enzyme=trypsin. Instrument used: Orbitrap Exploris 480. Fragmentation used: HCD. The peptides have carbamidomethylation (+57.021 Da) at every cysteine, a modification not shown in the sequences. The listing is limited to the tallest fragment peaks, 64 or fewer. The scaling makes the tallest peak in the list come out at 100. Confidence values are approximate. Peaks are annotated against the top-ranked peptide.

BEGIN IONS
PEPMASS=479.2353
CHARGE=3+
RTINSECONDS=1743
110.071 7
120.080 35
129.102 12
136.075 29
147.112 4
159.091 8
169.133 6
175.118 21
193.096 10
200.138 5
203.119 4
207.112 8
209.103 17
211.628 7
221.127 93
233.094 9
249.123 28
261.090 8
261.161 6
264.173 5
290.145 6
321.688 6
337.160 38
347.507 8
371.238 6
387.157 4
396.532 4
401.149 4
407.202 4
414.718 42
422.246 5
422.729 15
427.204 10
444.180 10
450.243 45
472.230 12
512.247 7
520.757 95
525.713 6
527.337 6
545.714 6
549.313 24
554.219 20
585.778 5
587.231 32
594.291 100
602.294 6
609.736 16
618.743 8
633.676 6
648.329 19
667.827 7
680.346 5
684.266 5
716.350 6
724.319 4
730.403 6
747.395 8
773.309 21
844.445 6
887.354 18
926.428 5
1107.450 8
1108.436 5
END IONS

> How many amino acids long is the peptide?
Length: 12 residues.

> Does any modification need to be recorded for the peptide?
Negative.

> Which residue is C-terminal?
Arginine [R].

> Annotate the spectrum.
y1+ +R	175.118
y3+ +PV	371.238
y4+ +R	527.337
y4++	264.173
y5++ +D	321.688
y7++ +GE	414.718
y8++ +D	472.230
y9++ +P	520.757
y9+++	347.507
y10++ +F	594.291
y10+++	396.532
y11++ +F	667.827
b2+ +TF	249.123
y8-NH3+	926.428
y9-NH3++	512.247
y10-NH3++	585.778
a2+	221.127
imm F	120.080

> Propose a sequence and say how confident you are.
TFFPDGEDRPVR
Probability: 0.99
Also possible: n/a